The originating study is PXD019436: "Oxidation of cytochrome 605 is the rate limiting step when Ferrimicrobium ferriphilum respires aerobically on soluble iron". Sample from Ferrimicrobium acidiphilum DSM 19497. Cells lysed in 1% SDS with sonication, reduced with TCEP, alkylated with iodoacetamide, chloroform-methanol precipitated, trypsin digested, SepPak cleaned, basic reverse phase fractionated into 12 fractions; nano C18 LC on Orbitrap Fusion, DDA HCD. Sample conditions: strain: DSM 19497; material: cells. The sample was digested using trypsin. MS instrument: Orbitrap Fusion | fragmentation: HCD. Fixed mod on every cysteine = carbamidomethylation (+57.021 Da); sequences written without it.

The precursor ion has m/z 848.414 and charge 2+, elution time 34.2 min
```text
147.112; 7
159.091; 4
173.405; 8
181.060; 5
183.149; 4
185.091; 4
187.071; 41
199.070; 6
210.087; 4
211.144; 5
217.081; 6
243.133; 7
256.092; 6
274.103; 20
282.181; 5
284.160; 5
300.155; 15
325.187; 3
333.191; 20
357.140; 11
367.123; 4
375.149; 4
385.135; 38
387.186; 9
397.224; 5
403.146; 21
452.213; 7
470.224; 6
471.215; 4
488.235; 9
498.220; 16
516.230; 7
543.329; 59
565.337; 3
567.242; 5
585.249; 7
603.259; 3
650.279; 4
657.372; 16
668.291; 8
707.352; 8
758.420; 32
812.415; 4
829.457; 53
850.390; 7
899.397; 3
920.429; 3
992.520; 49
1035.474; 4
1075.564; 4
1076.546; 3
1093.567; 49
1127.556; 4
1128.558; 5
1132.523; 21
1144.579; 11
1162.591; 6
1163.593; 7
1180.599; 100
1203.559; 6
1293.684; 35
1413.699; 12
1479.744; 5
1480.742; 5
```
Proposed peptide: ESGQ[+0.9840]LSTYATNPLWK
Conf.: almost certain, 99%
Modifications: deamidation on Q4
Chemical formula: C76H114N18O26
Calculated mass: 1694.8152 Da
Explained intensity: 80%
Backbone bonds with an ion: 12 of 14
From protein: Bacterial extracellular solute-binding protein (FEAC_15970, A0A0D8FTR0)
Protein positions: 261-275
Protein's organism: Ferrimicrobium acidiphilum
Precursor neutral mass: 1694.813 Da
Residues whose order the peaks leave open: E1-S2, P12-L13
Identified fragments: y1 (147.112), imm(W) (159.091), internal PL-CO (183.149), internal GQ[+0.9840] (187.071), b2-H2O (199.070), internal PL (211.144), b2 (217.081), internal Q[+0.9840]L (243.133), b3-H2O (256.092), b3 (274.103), internal GQ[+0.9840]L (300.155), internal NPL (325.187), y2 (333.191), a4 (375.149), b4-H2O (385.135), internal SGQ[+0.9840]L (387.186), internal PLW (397.224), b4 (403.146), a5 (488.235), b5-H2O (498.220), b5 (516.230), y4 (543.329), b6-H2O (585.249), b6 (603.259), y5 (657.372), y6 (758.420), y7 (829.457), y8 (992.520), y9-H2O (1075.564), y9-NH3 (1076.546), y9 (1093.567), y10-H2O (1162.591), y10-H2O 13C (1163.593), y10 (1180.599), y11 (1293.684), y13 (1479.744), y13 13C (1480.742)